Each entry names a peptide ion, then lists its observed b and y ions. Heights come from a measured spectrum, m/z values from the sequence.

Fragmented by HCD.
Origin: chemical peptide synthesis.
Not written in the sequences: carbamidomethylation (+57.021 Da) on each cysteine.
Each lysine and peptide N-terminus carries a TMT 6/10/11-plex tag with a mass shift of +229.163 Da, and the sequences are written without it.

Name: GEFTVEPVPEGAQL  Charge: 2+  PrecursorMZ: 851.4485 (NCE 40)
132.102 = 7 "y1"
260.160 = 9 "y2"
287.192 = 8 "b1"
416.234 = 40 "b2"
563.303 = 41 "b3"
614.314 = 17 "y6"
664.350 = 100 "b4"
763.419 = 53 "b5"
892.461 = 83 "b6"
989.514 = 37 "b7"
1088.583 = 10 "b8"

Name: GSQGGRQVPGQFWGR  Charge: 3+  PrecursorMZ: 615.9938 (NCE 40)
175.119 = 32 "y1"
232.140 = 9 "y2"
287.192 = 5 "b1"
347.177 = 1 "y5²⁺"
374.224 = 9 "b2"
386.717 = 28 "b6²⁺"
418.220 = 9 "y3"
424.214 = 6 "y7²⁺"
450.746 = 13 "b7²⁺"
500.280 = 16 "b8²⁺"
502.282 = 13 "b3"
548.807 = 2 "b9²⁺"
559.304 = 10 "b4"
565.288 = 10 "y4"
577.317 = 17 "b10²⁺"
616.325 = 90 "b5"
641.347 = 45 "b11²⁺"
644.339 = 1 "y11²⁺"
672.850 = 3 "y12²⁺"
693.347 = 5 "y5"
714.881 = 12 "b12²⁺"
736.879 = 3 "y13²⁺"
750.368 = 17 "y6"
772.426 = 8 "b6"
780.395 = 5 "y14²⁺"
807.921 = 2 "b13²⁺"
836.431 = 10 "b14²⁺"
847.421 = 100 "y7"
900.485 = 2 "b7"
946.489 = 15 "y8"
999.553 = 3 "b8"
1074.548 = 15 "y9"
1153.628 = 2 "b10"
1281.686 = 2 "b11"

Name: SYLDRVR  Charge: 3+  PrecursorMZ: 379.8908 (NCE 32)
175.119 = 48 "y1"
215.648 = 90 "y3²⁺"
273.161 = 5 "y4²⁺"
274.187 = 25 "y2"
317.202 = 48 "b1"
329.703 = 5 "y5²⁺"
411.235 = 15 "y6²⁺"
430.288 = 8 "y3"
432.742 = 37 "b5²⁺"
480.266 = 100 "b2"
545.315 = 3 "y4"
593.350 = 15 "b3"
658.399 = 1 "y5"
708.377 = 26 "b4"

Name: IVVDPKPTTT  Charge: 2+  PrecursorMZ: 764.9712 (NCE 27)
343.254 = 15 "b1"
419.214 = 3 "y4"
442.323 = 11 "b2"
541.391 = 8 "b3"
555.868 = 19 "b6²⁺"
604.394 = 1 "b7²⁺"
654.918 = 7 "b8²⁺"
656.418 = 86 "b4"
705.442 = 11 "b9²⁺"
776.472 = 1 "y5"
873.524 = 100 "y6"
988.551 = 9 "y7"
1087.620 = 8 "y8"
1110.729 = 3 "b6"
1186.688 = 14 "y9"

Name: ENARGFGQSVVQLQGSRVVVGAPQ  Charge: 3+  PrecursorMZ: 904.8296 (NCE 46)
147.076 = 60 "y1"
244.129 = 100 "y2"
315.166 = 4 "y3"
350.701 = 5 "b4²⁺"
359.213 = 22 "b1"
452.746 = 3 "b6²⁺"
456.767 = 2 "y9²⁺"
473.256 = 21 "b2"
481.256 = 6 "b7²⁺"
544.293 = 14 "b3"
545.286 = 21 "b8²⁺"
588.802 = 36 "b9²⁺"
638.336 = 27 "b10²⁺"
687.870 = 19 "b11²⁺"
700.394 = 6 "b4"
751.899 = 30 "b12²⁺"
808.441 = 7 "b13²⁺"
872.471 = 6 "b14²⁺"
876.492 = 3 "y17²⁺"
900.981 = 2 "b15²⁺"
904.484 = 2 "b6"
944.497 = 14 "b16²⁺"
961.505 = 6 "b7"
969.548 = 5 "y10"
1089.564 = 3 "b8"
1097.606 = 5 "y11"
1176.596 = 6 "b9"
1210.690 = 5 "y12"
1275.664 = 3 "b10"
1338.749 = 3 "y13"
1374.733 = 3 "b11"

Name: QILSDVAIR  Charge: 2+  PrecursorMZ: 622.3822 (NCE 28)
175.119 = 33 "y1"
288.203 = 2 "y2"
358.229 = 22 "b1"
359.240 = 5 "y3"
458.309 = 100 "y4"
471.313 = 15 "b2"
573.336 = 2 "y5"
584.397 = 10 "b3"
660.367 = 7 "y6"
671.429 = 5 "b4"
773.452 = 10 "y7"
786.456 = 88 "b5"
885.524 = 6 "b6"
886.536 = 18 "y8"
956.561 = 18 "b7"
1069.646 = 14 "b8"

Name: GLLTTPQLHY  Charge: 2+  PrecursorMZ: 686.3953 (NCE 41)
287.192 = 16 "b1"
319.140 = 60 "y2"
400.276 = 51 "b2"
432.224 = 5 "y3"
513.360 = 61 "b3"
614.407 = 73 "b4"
657.336 = 6 "y5"
715.455 = 100 "b5"
940.567 = 38 "b7"
1053.651 = 5 "b8"

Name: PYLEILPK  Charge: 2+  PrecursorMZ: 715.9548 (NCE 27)
376.276 = 7 "y1"
471.315 = 8 "y6²⁺"
473.328 = 100 "y2"
490.286 = 15 "b2"
586.413 = 26 "y3"
603.370 = 20 "b3"
699.497 = 23 "y4"
732.413 = 31 "b4"
828.539 = 16 "y5"
845.497 = 23 "b5"
958.581 = 36 "b6"
1104.687 = 3 "y7"

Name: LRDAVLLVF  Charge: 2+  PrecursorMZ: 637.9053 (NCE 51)
166.086 = 62 "y1"
265.155 = 8 "y2"
343.213 = 92 "b4²⁺"
343.254 = 54 "b1"
392.748 = 49 "b5²⁺"
449.290 = 19 "b6²⁺"
499.355 = 32 "b2"
614.382 = 92 "b3"
685.419 = 100 "b4"
784.488 = 97 "b5"
897.572 = 35 "b6"

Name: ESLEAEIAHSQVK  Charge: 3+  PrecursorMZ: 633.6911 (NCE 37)
359.213 = 7 "b1"
376.276 = 37 "y1"
414.250 = 27 "y5²⁺"
446.245 = 6 "b2"
449.769 = 6 "y6²⁺"
475.344 = 30 "y2"
506.311 = 3 "y7²⁺"
559.329 = 12 "b3"
603.403 = 31 "y3"
605.319 = 7 "b9²⁺"
606.351 = 1 "y9²⁺"
648.835 = 10 "b10²⁺"
670.872 = 1 "y10²⁺"
688.371 = 34 "b4"
690.435 = 85 "y4"
712.865 = 3 "b11²⁺"
759.409 = 36 "b5"
762.399 = 3 "b12²⁺"
770.930 = 1 "y12²⁺"
827.494 = 25 "y5"
888.451 = 100 "b6"
898.531 = 14 "y6"
1001.535 = 33 "b7"
1011.615 = 2 "y7"
1072.572 = 44 "b8"